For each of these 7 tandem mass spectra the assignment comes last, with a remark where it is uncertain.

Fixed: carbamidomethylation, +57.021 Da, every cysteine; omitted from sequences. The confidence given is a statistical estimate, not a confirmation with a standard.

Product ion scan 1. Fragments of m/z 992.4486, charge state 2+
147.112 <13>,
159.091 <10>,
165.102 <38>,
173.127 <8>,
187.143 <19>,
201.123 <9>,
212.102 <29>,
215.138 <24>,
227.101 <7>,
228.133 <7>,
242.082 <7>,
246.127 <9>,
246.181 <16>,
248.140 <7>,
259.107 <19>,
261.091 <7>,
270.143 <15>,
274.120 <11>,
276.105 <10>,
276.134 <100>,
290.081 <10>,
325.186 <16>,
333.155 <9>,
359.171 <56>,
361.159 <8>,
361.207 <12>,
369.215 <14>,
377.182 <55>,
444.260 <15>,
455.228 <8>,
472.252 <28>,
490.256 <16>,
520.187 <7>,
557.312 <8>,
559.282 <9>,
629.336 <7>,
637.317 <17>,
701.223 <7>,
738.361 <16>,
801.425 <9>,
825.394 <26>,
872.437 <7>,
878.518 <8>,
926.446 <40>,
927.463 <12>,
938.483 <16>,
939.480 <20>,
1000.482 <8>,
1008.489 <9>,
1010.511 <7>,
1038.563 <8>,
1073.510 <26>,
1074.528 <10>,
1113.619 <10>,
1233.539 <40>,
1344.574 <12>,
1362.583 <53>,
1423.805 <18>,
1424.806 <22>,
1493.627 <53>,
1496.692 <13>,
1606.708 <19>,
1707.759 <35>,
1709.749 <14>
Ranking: {"FQTLMECFTSTFEDVK with an M+1 precursor": "almost certain, 99%"}
Marked peaks: b2 at 276.134; b3-H2O at 359.171; b3 at 377.182; y11 at 1362.583; b12 at 1493.627; y8 at 926.446; y10 at 1233.539; y14 at 1707.759; b4-H2O at 472.252; y9 at 1073.510; y7 at 825.394; internal-TL at 215.138; b2-NH3 at 259.107; y13 at 1606.708; internal-TL-CO at 187.143; y5 at 637.317; y2 at 246.181; y6 at 738.361; y1 at 147.112; y11-H2O at 1344.574; y8 13C at 927.463; y3 at 361.207; y9 13C at 1074.528; internal-EC at 290.081; internal-ME at 261.091; a2 at 248.140

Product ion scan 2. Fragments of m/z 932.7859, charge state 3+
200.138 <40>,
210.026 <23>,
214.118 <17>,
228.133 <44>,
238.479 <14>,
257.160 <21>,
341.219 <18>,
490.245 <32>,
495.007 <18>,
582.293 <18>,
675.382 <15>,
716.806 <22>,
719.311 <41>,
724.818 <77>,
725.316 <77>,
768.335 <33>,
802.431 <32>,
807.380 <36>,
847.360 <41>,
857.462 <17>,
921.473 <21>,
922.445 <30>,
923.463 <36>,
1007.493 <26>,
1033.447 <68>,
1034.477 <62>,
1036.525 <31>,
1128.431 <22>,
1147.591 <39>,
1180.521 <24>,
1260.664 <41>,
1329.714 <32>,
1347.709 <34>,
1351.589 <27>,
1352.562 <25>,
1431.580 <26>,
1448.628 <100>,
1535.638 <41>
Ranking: {"NLLPEHGCLLLSPGNFWQNDWER with an M+1 precursor": "almost certain, 99%"}
Marked peaks: y11 at 1448.628; y11++ 13C at 725.316; y11++ at 724.818; y7 at 1033.447; b2 at 228.133; y6 at 847.360; y12 at 1535.638; b11 at 1260.664; y5 at 719.311; a2 at 200.138; b10 at 1147.591; b12 at 1347.709; y12++ at 768.335; y3 at 490.245; b12-H2O at 1329.714; y10 at 1351.589; y11-NH3 at 1431.580; y8 at 1180.521; b3 at 341.219

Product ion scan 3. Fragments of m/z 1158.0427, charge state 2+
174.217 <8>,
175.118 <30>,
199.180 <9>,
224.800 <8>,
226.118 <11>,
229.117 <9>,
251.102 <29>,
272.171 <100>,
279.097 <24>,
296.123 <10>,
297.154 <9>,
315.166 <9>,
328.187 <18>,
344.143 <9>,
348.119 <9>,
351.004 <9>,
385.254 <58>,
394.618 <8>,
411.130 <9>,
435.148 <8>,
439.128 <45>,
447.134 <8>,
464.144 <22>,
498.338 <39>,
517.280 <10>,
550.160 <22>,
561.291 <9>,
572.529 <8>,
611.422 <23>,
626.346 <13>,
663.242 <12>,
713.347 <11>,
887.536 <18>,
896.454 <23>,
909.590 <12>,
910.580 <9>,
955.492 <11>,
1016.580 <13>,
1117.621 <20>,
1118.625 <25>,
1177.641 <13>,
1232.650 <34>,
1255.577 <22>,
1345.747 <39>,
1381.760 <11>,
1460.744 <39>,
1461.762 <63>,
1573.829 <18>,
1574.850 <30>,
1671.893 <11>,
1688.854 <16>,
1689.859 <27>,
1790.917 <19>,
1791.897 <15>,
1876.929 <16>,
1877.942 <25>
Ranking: {"DYCSTDLDLDTEFEILLPR": "almost certain, 99%"}
Marked peaks: y2 at 272.171; y12 13C at 1461.762; y3 at 385.254; b3 at 439.128; y12 at 1460.744; y11 at 1345.747; y4 at 498.338; y10 at 1232.650; y1 at 175.118; y13 13C at 1574.850; a2 at 251.102; y14 13C at 1689.859; y16 13C at 1877.942; y9 13C at 1118.625; b2 at 279.097; y5 at 611.422; internal-CSTD at 464.144; y9 at 1117.621; y7 at 887.536; y13 at 1573.829; y14 at 1688.854; y16 at 1876.929; y8 at 1016.580; internal-DL at 229.117; a3 at 411.130; internal-DLD at 344.143

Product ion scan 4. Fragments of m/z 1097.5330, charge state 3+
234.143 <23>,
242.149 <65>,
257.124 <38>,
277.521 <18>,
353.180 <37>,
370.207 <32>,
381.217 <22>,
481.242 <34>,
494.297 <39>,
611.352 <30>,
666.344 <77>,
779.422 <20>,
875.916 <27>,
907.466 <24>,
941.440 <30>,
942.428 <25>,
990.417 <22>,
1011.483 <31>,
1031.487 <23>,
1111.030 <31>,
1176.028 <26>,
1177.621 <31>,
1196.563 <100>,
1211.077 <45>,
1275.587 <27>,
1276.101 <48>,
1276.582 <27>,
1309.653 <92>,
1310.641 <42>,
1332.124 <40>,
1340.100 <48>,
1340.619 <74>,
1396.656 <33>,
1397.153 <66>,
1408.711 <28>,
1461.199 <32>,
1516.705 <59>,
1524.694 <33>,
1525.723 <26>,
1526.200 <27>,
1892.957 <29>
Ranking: {"LQQQLEEAEGRDPQGAMVICEQLGDLFSK with an M+1 precursor": "almost certain, 99%"}
Marked peaks: y10 at 1196.563; y11 at 1309.653; y6 at 666.344; y24++ 13C at 1340.619; y25++ 13C at 1397.153; b2 at 242.149; y24++ at 1340.100; y23++ 13C at 1276.101; y22++ at 1211.077; y11 13C at 1310.641; b24-H2O++ at 1332.124; y4 at 494.297; internal-QQ at 257.124; b3-NH3 at 353.180; b4-NH3 at 481.242; y25++ at 1396.656; y27++ at 1524.694; b3 at 370.207; y20++ at 1111.030; b5 at 611.352; b17++ at 941.440; y17 at 1892.957; y12 at 1408.711; b16++ at 875.916; y23++ 13C2 at 1276.582; y23++ at 1275.587; y8 at 907.466; y2 at 234.143; y3 at 381.217; y7 at 779.422

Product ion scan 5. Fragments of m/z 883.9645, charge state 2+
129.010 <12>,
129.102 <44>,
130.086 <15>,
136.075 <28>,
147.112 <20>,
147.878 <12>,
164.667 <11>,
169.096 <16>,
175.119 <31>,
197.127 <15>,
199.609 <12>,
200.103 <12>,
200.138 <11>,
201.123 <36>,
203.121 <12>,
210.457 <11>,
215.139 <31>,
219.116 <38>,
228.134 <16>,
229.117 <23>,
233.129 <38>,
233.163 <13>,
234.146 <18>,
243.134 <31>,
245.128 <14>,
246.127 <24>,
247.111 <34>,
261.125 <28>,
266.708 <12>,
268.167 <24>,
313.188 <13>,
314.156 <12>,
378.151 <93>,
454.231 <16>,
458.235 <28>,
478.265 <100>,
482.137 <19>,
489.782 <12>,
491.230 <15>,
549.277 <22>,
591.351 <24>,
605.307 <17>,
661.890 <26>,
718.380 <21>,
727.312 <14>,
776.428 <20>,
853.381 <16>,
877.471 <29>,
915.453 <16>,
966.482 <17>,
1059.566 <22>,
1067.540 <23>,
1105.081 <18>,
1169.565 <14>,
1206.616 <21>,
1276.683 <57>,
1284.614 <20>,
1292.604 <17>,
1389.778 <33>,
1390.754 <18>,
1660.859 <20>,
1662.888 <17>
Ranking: {"M[Oxidation]VMLGTQLTGQLPFSK": "highly likely, 85%", "MVM[Oxidation]LGTQLTGQLPFSK": "less likely, 10%"}
Marked peaks (best match): y4 at 478.265; b3 at 378.151; y12 at 1276.683; y1-H2O at 129.102; a2 at 219.116; b2 at 247.111; y13 at 1389.778; y8 at 877.471; y5 at 591.351; y1 at 147.112; y7 at 776.428; y2 at 234.146; y1-NH3 at 130.086; b4 at 491.230; b3-CH4SO at 314.156

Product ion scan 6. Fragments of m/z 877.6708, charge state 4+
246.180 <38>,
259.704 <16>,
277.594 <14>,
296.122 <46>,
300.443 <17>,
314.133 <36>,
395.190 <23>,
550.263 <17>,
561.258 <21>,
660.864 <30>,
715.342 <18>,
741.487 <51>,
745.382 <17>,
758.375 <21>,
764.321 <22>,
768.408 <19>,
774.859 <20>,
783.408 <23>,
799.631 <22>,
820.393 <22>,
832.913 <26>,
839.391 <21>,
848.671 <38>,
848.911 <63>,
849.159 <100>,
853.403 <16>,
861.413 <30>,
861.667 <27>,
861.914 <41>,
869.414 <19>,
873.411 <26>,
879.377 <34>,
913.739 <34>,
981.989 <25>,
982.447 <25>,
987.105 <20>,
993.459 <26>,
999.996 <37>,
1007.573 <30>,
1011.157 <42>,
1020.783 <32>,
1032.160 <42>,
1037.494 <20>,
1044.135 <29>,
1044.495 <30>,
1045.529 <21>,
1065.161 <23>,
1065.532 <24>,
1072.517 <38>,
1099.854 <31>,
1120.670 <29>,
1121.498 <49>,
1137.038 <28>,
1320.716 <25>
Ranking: no peptide assigned

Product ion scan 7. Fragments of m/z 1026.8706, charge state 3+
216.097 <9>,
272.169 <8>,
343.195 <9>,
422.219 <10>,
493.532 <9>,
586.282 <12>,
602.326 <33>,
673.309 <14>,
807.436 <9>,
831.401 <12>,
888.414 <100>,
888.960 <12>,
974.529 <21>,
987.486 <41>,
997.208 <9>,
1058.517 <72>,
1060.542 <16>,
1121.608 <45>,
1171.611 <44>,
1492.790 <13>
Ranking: unassigned

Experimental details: Organism of origin: Homo sapiens. The mass spectrometer was Q Exactive.